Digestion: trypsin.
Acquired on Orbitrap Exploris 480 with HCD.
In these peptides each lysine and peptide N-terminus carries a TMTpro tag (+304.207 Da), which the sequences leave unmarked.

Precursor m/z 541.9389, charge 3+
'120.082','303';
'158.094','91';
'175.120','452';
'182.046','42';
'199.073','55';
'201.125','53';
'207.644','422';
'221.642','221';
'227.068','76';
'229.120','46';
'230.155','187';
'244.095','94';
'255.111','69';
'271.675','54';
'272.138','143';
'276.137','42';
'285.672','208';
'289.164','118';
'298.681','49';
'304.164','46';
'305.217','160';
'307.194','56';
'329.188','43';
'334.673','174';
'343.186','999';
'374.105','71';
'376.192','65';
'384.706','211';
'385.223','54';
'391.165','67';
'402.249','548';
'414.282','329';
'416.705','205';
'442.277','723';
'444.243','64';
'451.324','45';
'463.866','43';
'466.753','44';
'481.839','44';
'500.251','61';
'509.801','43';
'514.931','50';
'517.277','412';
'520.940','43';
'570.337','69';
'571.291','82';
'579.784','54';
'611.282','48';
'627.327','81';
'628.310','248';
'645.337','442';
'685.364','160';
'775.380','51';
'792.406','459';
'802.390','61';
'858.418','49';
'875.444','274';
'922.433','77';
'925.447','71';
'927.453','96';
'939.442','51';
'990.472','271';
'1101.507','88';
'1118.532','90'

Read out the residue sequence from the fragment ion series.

Neutral precursor mass: 1622.795 Da, from m/z 541.9389 at charge 3+.

y ladder from the C-terminus, baseline water + proton = 19.018:
y1 175.120: +156.102 = R
y2 289.164: +114.044 = N
y3 402.249: +113.085 = L/I
y4 517.277: +115.028 = D
y5 645.337: +128.060 = Q
y6 792.406: +147.069 = F
y7 939.442: +147.036 = M(+15.99)
What is left from the last y ion to MH+: 684.36 = a gap that this step does not resolve

b ions: N-terminus first, starting mass one proton (1.007):
b1 442.277: +441.270 = H with the terminal +304.21
b2 570.337: +128.060 = Q
b3 685.364: +115.027 = D

The match is HQDM(+15.99)FQDLNR (calculated mass 1622.780 Da). Note that the steps do not separate L from I.

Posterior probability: 0.99
What each peak is: 120.082 -> immonium F; 158.094 -> y1-NH3; 175.120 -> y1; 201.125 -> internal-DL-CO; 221.642 -> b1^2+; 229.120 -> internal-DL; 244.095 -> internal-QD; 272.138 -> y2-NH3; 276.137 -> internal-FQ; 285.672 -> b2^2+; 289.164 -> y2; 305.217 -> intact tag; 334.673 -> b3-NH3^2+; 343.186 -> b3^2+; 385.223 -> y3-NH3; 391.165 -> internal-FQD; 402.249 -> y3; 414.282 -> a1; 416.705 -> b4^2+; 442.277 -> b1; 500.251 -> y4-NH3; 517.277 -> y4; 570.337 -> b2; 627.327 -> y5-H2O; 628.310 -> y5-NH3; 645.337 -> y5; 685.364 -> b3; 775.380 -> y6-NH3; 792.406 -> y6; 875.444 -> y7-CH4SO; 939.442 -> y7; 990.472 -> y8-CH4SO; 1118.532 -> y9-CH4SO